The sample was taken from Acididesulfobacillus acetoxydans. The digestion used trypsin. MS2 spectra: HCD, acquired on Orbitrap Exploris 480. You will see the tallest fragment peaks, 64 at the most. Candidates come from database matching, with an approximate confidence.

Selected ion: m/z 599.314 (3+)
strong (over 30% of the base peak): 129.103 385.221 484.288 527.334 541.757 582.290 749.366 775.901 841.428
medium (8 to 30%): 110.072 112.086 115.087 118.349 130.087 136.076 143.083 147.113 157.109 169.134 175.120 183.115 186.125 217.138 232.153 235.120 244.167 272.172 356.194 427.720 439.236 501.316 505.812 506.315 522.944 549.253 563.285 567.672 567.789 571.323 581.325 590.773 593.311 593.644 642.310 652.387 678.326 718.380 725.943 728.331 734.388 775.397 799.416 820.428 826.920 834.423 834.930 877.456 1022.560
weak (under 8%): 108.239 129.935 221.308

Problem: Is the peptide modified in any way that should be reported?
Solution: No reportable modification.

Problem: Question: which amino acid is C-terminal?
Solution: Arginine, i.e. R.

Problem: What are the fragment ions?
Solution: y1 (175.120), y2 (272.172), y4 (563.285), y5 (678.326), y6 (749.366), y7 (877.456), y7^2+ (439.236), y10^2+ (567.789), y13^2+ (734.388), y15^2+ (834.423), b8 (820.428), y1-H2O (157.109), b2-NH3 (183.115), parent-H2O^3+ (593.311), parent-NH3^3+ (593.644), imm(R-NH3) (112.086), imm(Y) (136.076), y15^2+ 13C (834.930)

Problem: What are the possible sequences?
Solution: KAEYVASAVKADQYPR
How sure: 90%

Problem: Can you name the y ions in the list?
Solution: y1, y2, y4, y5, y6, y7, y10, y13 and y15.

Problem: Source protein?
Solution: Probable GTP-binding protein EngB (engB, A0A8S0WVA2), residues 5 to 20.